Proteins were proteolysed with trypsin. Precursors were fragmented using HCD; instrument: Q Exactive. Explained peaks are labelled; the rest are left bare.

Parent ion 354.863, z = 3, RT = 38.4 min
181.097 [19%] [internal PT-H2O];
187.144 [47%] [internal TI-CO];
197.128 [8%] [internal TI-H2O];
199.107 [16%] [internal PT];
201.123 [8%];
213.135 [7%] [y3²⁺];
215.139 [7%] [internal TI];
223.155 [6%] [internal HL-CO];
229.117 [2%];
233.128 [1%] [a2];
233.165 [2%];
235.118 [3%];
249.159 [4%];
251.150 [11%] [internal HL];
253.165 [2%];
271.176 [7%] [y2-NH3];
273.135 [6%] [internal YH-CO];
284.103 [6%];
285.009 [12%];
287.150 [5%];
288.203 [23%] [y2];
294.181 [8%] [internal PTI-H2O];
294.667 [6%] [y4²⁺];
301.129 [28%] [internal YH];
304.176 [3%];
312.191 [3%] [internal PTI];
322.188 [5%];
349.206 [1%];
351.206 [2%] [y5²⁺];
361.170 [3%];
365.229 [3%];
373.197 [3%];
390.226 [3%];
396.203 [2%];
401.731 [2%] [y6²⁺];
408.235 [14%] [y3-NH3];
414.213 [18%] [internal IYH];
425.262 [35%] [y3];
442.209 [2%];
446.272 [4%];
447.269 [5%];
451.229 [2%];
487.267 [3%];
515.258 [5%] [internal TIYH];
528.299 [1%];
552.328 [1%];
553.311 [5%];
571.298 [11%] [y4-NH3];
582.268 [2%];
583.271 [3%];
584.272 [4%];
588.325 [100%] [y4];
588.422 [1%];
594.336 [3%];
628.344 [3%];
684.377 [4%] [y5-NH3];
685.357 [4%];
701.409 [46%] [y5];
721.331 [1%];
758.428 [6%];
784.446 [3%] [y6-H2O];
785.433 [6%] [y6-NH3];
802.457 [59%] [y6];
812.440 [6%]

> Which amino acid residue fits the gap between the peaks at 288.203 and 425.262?
Gap: 137.059 | Match: histidine (H) | Residue mass: 137.059

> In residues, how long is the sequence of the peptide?
The peptide is 8 residues long.

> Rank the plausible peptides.
YPTIYHLR
Certainty: near certain

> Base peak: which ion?
Ion y4 is the peak at m/z 588.325: the last 4 residues (YHLR), charge 1+.